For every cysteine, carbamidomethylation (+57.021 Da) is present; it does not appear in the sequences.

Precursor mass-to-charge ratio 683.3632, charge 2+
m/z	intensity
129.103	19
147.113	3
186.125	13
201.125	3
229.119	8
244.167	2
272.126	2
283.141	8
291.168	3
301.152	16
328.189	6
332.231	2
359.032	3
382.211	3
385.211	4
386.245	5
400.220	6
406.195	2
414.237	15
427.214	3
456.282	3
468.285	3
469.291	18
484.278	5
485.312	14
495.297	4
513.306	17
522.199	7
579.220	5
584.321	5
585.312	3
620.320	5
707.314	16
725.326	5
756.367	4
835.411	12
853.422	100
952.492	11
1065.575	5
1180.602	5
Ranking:
1. GKDLVPGDDHGKK (high, 99%)
Modifications: none; Precursor mass error: +5.1 ppm; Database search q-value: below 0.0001; Residues whose order the peaks leave open: G1-K2, G7-D8, G11-K12
Ion assignments: 129.103 is y1-H2O; 147.113 is y1; 186.125 is b2; 201.125 is DL-CO internal; 229.119 is DL internal; 283.141 is b3-H2O; 301.152 is b3; 328.189 is DLV internal; 332.231 is y3; 386.245 is a4; 414.237 is b4; 427.214 is y8++; 456.282 is KDLV internal; 469.291 is y4; 485.312 is a5; 495.297 is b5-H2O; 513.306 is b5; 522.199 is PGDDH internal; 579.220 is PGDDHG internal; 584.321 is y5; 756.367 is y7; 835.411 is y8-H2O; 853.422 is y8; 952.492 is y9; 1065.575 is y10; 1180.602 is y11

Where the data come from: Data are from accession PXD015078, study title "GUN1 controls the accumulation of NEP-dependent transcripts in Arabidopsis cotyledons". Sample source (organism): Arabidopsis thaliana. Sample conditions: strain: Col-0; genotype: wild type; material: seedlings (cotyledons); treatment: lincomycin; time: 6 days after sowing; extract: soluble protein fraction. The digesting enzyme was trypsin. Instrument of acquisition: Q Exactive.